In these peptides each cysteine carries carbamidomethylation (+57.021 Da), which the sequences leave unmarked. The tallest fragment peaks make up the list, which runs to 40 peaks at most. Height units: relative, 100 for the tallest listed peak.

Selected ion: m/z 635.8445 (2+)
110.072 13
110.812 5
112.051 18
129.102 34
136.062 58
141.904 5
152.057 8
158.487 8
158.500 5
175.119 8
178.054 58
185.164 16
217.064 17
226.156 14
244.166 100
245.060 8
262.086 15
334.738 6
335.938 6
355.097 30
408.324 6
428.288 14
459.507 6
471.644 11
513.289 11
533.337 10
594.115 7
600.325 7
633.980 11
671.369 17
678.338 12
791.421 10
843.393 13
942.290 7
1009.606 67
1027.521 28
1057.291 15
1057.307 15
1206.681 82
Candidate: M(ox)NPLKAGDIAPK
ID confidence: good
Modifications: oxidation on M1 | Elemental formula: C55H95N15O17S | Monoisotopic mass: 1269.6751 Da | Error: -0.5 ppm | Matched intensity: 41% | Bond coverage: 4 of 11 | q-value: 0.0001 | Protein match: Putative peroxiredoxin bcp (bcp, P0AE54) | Position in protein: 1-12 | Taxon: Escherichia coli | Stretches of unproven order: M1-N2, P3-K5, A6-D8, I9-A10, P11-K12
Fragment ions:
244.17  y2+
1009.61  y10+
129.10  y1-H2O+
1027.52  b10+
671.37  y7+
262.09  b2+
226.16  y2-H2O+
428.29  y4+
843.39  b8+
245.06  b2-NH3+
600.33  b5+

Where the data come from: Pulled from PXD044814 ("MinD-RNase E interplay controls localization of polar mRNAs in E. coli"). Sampled organism(s): Escherichia coli. The sample: strain: chi1488 (minicell-producing); material: minicells (cell poles); extract: anti-GFP pull-down of MS2-GFP-bound RNA, on-bead tryptic digest. Enzyme: trypsin. Data acquired on Q Exactive Plus. Peaks come from MaxQuant's processed lists, in which most multiply charged fragments are given as 1+.